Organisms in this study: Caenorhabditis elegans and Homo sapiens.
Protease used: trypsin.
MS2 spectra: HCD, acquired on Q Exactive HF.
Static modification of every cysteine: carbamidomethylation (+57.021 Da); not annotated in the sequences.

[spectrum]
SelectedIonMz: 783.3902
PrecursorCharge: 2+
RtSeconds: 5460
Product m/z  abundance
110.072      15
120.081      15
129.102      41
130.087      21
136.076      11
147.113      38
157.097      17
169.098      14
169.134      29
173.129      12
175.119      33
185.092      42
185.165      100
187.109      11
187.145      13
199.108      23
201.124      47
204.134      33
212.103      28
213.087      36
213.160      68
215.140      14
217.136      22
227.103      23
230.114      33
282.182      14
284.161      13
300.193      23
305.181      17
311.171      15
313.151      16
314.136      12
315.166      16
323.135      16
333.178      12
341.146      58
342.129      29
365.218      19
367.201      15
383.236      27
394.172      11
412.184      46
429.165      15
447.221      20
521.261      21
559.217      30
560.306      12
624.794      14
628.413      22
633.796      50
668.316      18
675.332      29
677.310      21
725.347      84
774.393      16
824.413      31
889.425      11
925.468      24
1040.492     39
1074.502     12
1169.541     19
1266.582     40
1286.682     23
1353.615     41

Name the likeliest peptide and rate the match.
VISPEDTVGFSESAK [0.99]

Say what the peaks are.
120.081 -> imm(F) | 129.102 -> y(1)-H2O | 130.087 -> y(1)-NH3 | 147.113 -> y(1) | 157.097 -> int(VG) | 185.092 -> int(SP) | 185.165 -> a(2) | 199.108 -> int(PE-CO) | 201.124 -> y(2)-NH3 | 213.160 -> b(2) | 227.103 -> int(PE) | 282.182 -> b(3)-H2O | 300.193 -> b(3) | 305.181 -> y(3) | 314.136 -> int(SPE) | 342.129 -> int(PED) | 429.165 -> int(SPED) | 521.261 -> y(5) | 624.794 -> y(12)-H2O 2+ | 633.796 -> y(12) 2+ | 668.316 -> y(6) | 677.310 -> y(13) 2+ | 725.347 -> y(7) | 774.393 -> parent-H2O 2+ | 824.413 -> y(8) | 925.468 -> y(9) | 1040.492 -> y(10) | 1169.541 -> y(11) | 1266.582 -> y(12) | 1353.615 -> y(13)

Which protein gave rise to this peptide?
Vesicle-fusing ATPase (nsf-1, Q94392, Caenorhabditis elegans), residues 644 to 658.

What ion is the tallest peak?
m/z 185.165 is assigned as a(2), that is, the first 2 residues (VI), charge 1+, minus CO.

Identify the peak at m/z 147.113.
Peak at m/z 147.113, assigned y(1): the last residue (K), charge 1+.

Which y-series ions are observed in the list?
y1, y3, y5, y6, y7, y8, y9, y10, y11, y12 and y13.